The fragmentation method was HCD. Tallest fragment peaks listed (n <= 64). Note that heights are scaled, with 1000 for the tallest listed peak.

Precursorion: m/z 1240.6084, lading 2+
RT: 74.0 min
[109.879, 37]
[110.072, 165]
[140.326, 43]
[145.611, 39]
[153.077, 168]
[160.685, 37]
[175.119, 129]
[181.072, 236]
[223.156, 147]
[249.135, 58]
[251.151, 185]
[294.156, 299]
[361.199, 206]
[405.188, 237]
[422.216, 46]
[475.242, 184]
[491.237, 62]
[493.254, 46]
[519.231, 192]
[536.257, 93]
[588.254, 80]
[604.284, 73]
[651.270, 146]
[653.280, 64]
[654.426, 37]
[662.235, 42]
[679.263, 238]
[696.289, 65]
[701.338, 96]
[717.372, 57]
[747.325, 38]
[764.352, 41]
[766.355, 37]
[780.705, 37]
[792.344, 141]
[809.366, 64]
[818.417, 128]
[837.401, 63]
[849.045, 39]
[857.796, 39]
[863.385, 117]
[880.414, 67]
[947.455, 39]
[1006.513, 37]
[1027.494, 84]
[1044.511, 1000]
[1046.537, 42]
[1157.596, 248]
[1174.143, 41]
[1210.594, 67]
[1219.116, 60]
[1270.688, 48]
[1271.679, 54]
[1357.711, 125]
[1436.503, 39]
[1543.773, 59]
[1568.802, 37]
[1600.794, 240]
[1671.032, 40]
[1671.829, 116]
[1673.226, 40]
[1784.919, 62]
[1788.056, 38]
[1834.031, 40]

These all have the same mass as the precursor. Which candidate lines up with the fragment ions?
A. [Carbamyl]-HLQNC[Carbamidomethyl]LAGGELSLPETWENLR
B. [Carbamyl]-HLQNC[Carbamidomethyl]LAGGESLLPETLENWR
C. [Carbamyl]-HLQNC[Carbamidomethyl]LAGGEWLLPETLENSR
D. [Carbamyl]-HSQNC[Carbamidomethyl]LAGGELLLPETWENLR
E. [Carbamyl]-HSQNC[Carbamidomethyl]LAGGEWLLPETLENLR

Answer: B
Matching the b and y ions to the spectrum gives 18 for A, 22 for B, 13 for C, 8 for D and 2 for E.

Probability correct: 99%
What each peak is:
- y1, 175.12
- y2, 361.20
- y3, 475.24
- y4, 604.28
- y5, 717.37
- y6, 818.42
- y7, 947.46
- y8, 1044.51
- y9, 1157.60
- y10, 1270.69
- y11, 1357.71
- y13, 1543.77
- y14, 1600.79
- y15, 1671.83
- y16, 1784.92
- b1, 181.07
- b2, 294.16
- b3, 422.22
- b4, 536.26
- b5, 696.29
- b6, 809.37
- b7, 880.41
- y8-NH3, 1027.49
- b3-NH3, 405.19
- b4-NH3, 519.23
- b5-NH3, 679.26
- b6-NH3, 792.34
- b7-NH3, 863.39
- a1, 153.08
- imm(H), 110.07